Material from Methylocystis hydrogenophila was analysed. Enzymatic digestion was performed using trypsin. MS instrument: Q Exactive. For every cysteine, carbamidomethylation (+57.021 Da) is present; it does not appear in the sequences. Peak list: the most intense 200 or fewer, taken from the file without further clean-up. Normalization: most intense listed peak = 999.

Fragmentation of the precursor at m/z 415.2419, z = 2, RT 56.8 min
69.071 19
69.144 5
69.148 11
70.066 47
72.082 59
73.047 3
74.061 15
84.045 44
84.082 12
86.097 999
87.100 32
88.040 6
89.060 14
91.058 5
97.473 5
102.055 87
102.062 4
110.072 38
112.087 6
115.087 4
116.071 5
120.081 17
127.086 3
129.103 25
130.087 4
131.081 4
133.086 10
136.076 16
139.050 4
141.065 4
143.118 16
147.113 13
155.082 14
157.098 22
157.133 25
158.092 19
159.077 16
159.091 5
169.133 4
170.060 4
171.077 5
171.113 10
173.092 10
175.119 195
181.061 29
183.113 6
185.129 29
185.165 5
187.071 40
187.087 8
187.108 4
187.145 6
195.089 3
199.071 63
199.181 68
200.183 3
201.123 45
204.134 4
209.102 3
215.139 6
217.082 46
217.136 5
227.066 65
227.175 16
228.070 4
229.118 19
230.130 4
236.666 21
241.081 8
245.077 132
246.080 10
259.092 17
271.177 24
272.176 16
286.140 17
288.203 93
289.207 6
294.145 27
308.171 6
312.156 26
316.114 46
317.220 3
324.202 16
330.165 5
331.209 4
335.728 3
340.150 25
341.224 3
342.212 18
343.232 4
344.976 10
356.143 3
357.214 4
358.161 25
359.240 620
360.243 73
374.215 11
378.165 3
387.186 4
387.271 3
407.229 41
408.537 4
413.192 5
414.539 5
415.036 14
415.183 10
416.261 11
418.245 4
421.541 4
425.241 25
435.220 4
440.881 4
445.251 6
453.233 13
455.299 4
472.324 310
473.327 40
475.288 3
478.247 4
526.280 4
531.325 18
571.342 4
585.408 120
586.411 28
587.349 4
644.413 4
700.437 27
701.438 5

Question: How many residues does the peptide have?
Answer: Peptide length = 7 residues.

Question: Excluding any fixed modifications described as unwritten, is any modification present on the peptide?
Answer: Negative.

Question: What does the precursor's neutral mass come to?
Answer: With 1.00728 as the proton mass, (m/z − 1.00728) × 2 = 828.469 Da.

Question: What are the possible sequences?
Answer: {"EDLIALR": "99%"}

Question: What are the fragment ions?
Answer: 84.045: imm. E-H2O, 86.097: imm. L/I, 87.100: imm. L/I isotope, 88.040: imm. D, 102.055: a(1), 112.087: imm. R-NH3, 157.133: IA-CO internal, 158.092: y(1)-NH3, 175.119: y(1), 185.129: IA internal, 199.181: LI-CO internal, 200.183: LI-CO internal isotope, 201.123: DL-CO internal, 217.082: a(2), 227.066: b(2)-H2O, 227.175: LI internal, 228.070: b(2)-H2O isotope, 229.118: DL internal, 236.666: y(4)++, 245.077: b(2), 246.080: b(2) isotope, 271.177: y(2)-NH3, 288.203: y(2), 289.207: y(2) isotope, 330.165: a(3), 340.150: b(3)-H2O, 342.212: y(3)-NH3, 358.161: b(3), 359.240: y(3), 360.243: y(3) isotope, 453.233: b(4)-H2O, 455.299: y(4)-NH3, 472.324: y(4), 473.327: y(4) isotope, 585.408: y(5), 586.411: y(5) isotope, 700.437: y(6), 701.438: y(6) isotope
Likely also present: HAGFLTAASALGK (3+, m/z 415.23): 147.113: y(1), 204.134: y(2), 209.102: b(2), 317.220: y(3), 413.192: b(4), 475.288: y(5), 526.280: b(5)